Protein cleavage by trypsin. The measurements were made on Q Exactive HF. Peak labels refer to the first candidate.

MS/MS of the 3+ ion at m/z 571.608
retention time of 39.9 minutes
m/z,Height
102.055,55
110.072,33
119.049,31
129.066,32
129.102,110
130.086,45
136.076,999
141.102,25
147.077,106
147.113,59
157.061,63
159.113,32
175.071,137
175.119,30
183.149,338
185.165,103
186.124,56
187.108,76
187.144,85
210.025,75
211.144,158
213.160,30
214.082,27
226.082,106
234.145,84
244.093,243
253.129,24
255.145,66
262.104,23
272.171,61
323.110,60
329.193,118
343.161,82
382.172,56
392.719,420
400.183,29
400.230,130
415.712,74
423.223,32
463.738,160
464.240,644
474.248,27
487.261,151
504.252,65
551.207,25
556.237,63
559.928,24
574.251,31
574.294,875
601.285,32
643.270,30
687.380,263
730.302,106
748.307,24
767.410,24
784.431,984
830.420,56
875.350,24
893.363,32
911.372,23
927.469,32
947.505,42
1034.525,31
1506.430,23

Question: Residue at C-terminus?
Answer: Arginine (R).

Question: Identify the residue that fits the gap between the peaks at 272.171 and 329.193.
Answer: The gap equals 57.022 and corresponds to glycine (G), which has a residue mass of 57.021.

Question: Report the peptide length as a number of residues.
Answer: Residues: 18.

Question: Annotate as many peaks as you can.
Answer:
mz,ion
175.119,y1 +R
272.171,y2 +P
329.193,y3 +G
400.230,y4 +A
487.261,y5 +S
574.294,y6 +S
687.380,y7 +I
784.431,y8 +P
392.719,y8++
474.248,y9++ +Y
1034.525,y10 +S
175.071,b2 +SS
262.104,b3 +S
255.145,y2-NH3
767.410,y8-NH3
157.061,b2-H2O
244.093,b3-H2O
343.161,b4-H2O
400.183,b5-H2O
574.251,b7-H2O
748.307,b9-H2O
911.372,b10-H2O
147.077,a2
129.066,int(AG)
159.113,int(SV-CO)
183.149,int(PI-CO)
187.108,int(SV)
211.144,int(PI)
136.076,Imm-Y

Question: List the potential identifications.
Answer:
* SSSVGSSSSYPISSAGPR (0.99)